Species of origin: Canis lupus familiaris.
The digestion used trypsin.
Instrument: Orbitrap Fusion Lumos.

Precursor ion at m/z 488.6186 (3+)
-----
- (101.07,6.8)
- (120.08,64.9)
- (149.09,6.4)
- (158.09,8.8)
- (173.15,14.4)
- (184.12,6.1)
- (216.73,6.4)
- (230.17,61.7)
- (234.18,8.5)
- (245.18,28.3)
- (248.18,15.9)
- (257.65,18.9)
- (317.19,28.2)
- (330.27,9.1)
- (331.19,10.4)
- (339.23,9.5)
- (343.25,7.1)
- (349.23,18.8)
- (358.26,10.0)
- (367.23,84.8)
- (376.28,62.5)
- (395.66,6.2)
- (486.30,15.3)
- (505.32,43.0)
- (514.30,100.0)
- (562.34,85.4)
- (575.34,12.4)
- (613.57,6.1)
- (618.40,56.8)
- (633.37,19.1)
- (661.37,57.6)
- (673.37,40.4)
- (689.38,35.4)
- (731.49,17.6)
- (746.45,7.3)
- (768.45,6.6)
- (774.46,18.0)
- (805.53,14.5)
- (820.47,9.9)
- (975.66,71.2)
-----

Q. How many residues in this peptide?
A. Residue count: 8.

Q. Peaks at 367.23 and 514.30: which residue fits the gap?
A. The gap comes to 147.07. The residue that fits is phenylalanine (F), residue mass 147.07.

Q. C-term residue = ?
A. Residue: lysine (K).

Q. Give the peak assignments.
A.
101.07	imm. Q
120.08	imm. F
184.12	b(1)++
230.17	whole tag
257.65	b(2)++
331.19	b(3)++
339.23	a(1)+
358.26	y(1)-H2O+
367.23	b(1)+
376.28	y(1)+
486.30	a(2)+
505.32	y(2)+
514.30	b(2)+
562.34	y(3)+
633.37	a(3)+
661.37	b(3)+
673.37	y(4)-NH3+

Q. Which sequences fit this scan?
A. [TMT6plex]-HFFLQGEK[TMT6plex] (almost certain)

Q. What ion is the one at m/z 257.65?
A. Peak at m/z 257.65, assigned b(2)++: the first 2 residues (HF), charge 2+.